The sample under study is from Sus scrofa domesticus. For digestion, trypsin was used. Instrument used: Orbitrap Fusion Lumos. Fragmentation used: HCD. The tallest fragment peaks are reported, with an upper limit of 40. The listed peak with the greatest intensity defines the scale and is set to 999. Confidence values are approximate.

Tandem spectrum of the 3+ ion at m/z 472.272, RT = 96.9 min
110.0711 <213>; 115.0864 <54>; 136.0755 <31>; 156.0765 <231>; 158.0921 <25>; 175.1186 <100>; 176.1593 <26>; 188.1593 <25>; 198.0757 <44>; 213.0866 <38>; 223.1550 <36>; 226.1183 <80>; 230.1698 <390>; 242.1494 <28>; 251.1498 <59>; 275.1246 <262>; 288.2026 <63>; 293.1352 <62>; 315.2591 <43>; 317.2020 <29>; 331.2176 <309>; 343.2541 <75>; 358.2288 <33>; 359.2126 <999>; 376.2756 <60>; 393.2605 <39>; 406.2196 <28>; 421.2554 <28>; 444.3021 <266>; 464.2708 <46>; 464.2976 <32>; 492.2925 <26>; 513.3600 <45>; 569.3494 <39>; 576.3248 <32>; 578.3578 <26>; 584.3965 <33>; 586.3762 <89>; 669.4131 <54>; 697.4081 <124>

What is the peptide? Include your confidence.
(+229.16)-ELPQAAGLLHH
Assignment confidence: confident
Could also be: none found

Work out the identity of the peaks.
156.08 -> y1, 293.14 -> y2, 406.22 -> y3, 576.32 -> y5, 359.21 -> b1, 569.35 -> b3, 697.41 -> b4, 275.12 -> y2-H2O, 331.22 -> a1, 444.30 -> a2, 669.41 -> a4, 223.16 -> int LH-CO, 226.12 -> int PQ, 242.15 -> int AGL, 251.15 -> int LH, 421.26 -> int GLLH, 110.07 -> imm(H), 230.17 -> intact tag

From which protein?
Amine oxidase (A0A480YBM4), residues 239 to 249 (not unique: other genes encoding it, 24).